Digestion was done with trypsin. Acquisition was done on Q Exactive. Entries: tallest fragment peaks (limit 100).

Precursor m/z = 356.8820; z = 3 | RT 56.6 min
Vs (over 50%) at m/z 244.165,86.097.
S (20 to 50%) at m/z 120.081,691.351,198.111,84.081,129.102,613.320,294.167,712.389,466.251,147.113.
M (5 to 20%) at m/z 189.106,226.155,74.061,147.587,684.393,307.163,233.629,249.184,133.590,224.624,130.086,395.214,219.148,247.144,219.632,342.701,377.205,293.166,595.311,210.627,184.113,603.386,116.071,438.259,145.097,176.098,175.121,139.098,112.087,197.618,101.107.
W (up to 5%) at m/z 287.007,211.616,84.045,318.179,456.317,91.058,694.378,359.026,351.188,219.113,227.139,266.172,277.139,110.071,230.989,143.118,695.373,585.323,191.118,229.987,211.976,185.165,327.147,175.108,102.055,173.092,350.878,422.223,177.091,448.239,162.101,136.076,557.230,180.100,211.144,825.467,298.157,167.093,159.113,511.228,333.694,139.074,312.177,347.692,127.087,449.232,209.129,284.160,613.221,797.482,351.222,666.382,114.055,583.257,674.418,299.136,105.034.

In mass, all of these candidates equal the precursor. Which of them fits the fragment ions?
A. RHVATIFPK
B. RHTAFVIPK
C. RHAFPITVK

The peptide is RHTAFVIPK (B). Compare the matched b and y ions: 6 for A, 16 for B and 4 for C.

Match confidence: 99%
Assignments: y1++ at 74.06, Imm-K-NH3 at 84.08, Imm-L/I at 86.10, Imm-K at 101.11, Imm-H at 110.07, Imm-R-NH3 at 112.09, Imm-F at 120.08, y1-H2O at 129.10, y1-NH3 at 130.09, b2-NH3++ at 139.07, int TA-CO at 145.10, y1 at 147.11, b2++ at 147.59, int TA at 173.09, b3-H2O++ at 189.11, int AF-CO at 191.12, b3++ at 198.11, int IP at 211.14, int AF at 219.11, int FV-CO at 219.15, b4-H2O++ at 224.62, y2-H2O at 226.16, y2-NH3 at 227.14, b4++ at 233.63, y2 at 244.17, int FV at 247.14, a2 at 266.17, b2-NH3 at 277.14, b2 at 294.17, b5-H2O++ at 298.16, b5++ at 307.16, int AFV at 318.18, b6-H2O++ at 347.69, prec-H2O+++ at 350.88, b3-H2O at 377.21, b3 at 395.21, a4 at 438.26, b4-H2O at 448.24, y4 at 456.32, b4 at 466.25, a5 at 585.32, b5-H2O at 595.31, y5 at 603.39, b5 at 613.32, y6 at 674.42, a6 at 684.39, b6-H2O at 694.38, b6 at 712.39, a7 at 797.48, b7 at 825.47